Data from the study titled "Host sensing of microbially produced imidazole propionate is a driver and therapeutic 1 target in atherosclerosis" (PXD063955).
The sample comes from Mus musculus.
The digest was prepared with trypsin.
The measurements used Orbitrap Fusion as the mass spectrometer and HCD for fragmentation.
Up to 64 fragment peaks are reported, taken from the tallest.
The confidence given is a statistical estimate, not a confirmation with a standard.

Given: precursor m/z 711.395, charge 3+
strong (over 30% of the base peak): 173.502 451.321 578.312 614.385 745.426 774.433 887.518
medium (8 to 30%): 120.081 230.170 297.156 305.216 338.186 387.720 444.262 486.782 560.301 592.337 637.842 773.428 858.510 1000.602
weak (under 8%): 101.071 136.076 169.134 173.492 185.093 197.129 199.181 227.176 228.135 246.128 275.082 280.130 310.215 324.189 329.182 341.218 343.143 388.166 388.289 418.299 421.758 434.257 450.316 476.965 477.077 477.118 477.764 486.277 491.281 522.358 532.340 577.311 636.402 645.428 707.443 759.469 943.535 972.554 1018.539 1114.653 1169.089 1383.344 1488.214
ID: [TMTpro]-EGSPVLLNC[Carbamidomethyl]LMYK[TMTpro] - almost certain
Matched intensity: 61%; Bond coverage: 11 of 12; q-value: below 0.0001; From protein: Dolichyl-diphosphooligosaccharide--protein glycosyltransferase subunit STT3A (Stt3a, P46978); Protein positions: 629-641; Protein's organism: Mus musculus; Measured neutral mass: 2131.163 Da
Peak annotations: immonium Y = 136.076 | PV-28 internal = 169.134 | SP internal = 185.093 | PV internal = 197.129 | LL-28 internal = 199.181 | LL internal = 227.176 | LN internal = 228.135 | NC[Carbamidomethyl] internal = 275.082 | cleaved tag = 305.216 | PVL internal = 310.215 | LLN internal = 341.218 | LNC[Carbamidomethyl] internal = 388.166 | b1 = 434.257 | y1 = 451.321 | b2 = 491.281 | b3-18 = 560.301 | b3 = 578.312 | y2 = 614.385 | y3 = 745.426 | b5 = 774.433 | y4 = 858.510 | b6 = 887.518 | b7 = 1000.602 | y5 = 1018.539 | b8 = 1114.653